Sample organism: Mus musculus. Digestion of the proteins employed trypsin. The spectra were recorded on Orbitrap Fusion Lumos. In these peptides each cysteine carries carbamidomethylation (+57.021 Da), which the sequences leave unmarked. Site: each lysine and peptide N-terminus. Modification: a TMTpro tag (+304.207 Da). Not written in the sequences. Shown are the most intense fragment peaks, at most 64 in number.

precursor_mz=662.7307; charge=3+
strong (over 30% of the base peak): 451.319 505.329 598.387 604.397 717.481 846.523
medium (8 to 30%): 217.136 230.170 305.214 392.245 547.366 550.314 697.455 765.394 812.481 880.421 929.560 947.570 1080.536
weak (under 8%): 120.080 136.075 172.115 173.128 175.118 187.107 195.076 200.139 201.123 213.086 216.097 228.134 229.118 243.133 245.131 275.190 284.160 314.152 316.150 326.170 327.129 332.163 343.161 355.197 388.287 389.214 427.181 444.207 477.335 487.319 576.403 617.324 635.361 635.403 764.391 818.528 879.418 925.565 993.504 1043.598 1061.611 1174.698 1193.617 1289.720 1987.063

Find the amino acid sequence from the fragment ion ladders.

The 3+ precursor ion, m/z 662.7307, has neutral mass 1985.170 Da.

y series read C-terminus first; origin at water plus a proton (19.018):
y1 451.319: +432.301 = K(+304.21)
y2 598.387: +147.068 = F
y3 697.455: +99.068 = V
y4 812.481: +115.026 = D
y5 925.565: +113.084 = L/I
Whole peptide (MH+) minus the last y ion: 1060.61 = a gap, left open

In the b series, reading runs from the N-terminus and begins at a proton (1.007):
b1 392.245: +391.238 = S with the terminal +304.21
b2 505.329: +113.084 = L/I
b3 604.397: +99.068 = V
b4 717.481: +113.084 = L/I
b5 846.523: +129.042 = E
b6 947.570: +101.047 = T
b7 1061.611: +114.041 = N
b8 1174.698: +113.087 = L/I
b9 1289.720: +115.022 = D
Gap from the last b ion to MH+ - H2O: 678.45 = a gap, left open

The spectrum matches SLVLETNLDVFK, whose calculated mass is 1985.169 Da. Caveat: nothing in these steps tells L from I.

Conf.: 0.99
Identified fragments:
120.080  imm. F
200.139  int(NL-CO)
201.123  int(LD-CO)
216.097  int(TN)
228.134  int(NL)
229.118  int(LD)
243.133  int(LE)
305.214  whole tag
343.161  int(NLD)
392.245  b1
444.207  int(TNLD)
451.319  y1
477.335  a2
487.319  b2-H2O
505.329  b2
576.403  a3
598.387  y2
604.397  b3
697.455  y3
717.481  b4
812.481  y4
818.528  a5
846.523  b5
925.565  y5
929.560  b6-H2O
947.570  b6
1043.598  b7-H2O
1061.611  b7
1174.698  b8
1289.720  b9